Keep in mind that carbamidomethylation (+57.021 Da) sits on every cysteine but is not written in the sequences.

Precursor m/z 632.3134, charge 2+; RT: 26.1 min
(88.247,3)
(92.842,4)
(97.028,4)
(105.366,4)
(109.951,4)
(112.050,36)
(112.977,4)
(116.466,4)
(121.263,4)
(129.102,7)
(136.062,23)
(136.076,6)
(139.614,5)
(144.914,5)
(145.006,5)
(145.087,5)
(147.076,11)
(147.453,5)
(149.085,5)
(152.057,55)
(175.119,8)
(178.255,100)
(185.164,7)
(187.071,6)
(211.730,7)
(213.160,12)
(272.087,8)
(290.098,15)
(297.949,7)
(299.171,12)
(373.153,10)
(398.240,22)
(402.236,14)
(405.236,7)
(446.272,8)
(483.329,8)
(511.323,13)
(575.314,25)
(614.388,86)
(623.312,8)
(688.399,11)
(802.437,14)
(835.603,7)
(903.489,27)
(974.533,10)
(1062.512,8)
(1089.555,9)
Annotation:
mz,ion
147.076,a2
175.119,y1
272.087,b3-H2O
290.098,b3
446.272,y4
575.314,y5
623.312,prec-H2O^2
688.399,y6
802.437,y7
903.489,y8
974.533,y9
1089.555,y10
Hits: {"SSDATNIEASIR": "almost certain, 99%"}
Modified residues: none
Molecular formula: C50H86N16O22
Precursor error: +1.6 ppm
Matched intensity: 23%
Backbone bonds with an ion: 8 of 11
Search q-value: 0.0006
Source protein: Acyl-CoA dehydrogenase family member 10 (ACAD10, Q6JQN1)
Taxon: Homo sapiens
Observed mass: 1262.612 Da

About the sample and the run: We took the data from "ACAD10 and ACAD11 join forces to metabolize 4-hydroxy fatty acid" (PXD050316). The origin of the sample is Homo sapiens. Recorded for this sample: material: cell lysate affinity pull-down; extract: anti-HA pull-down. Protein digestion was performed with trypsin. MS/MS on Orbitrap Fusion Lumos, fragmentation by HCD.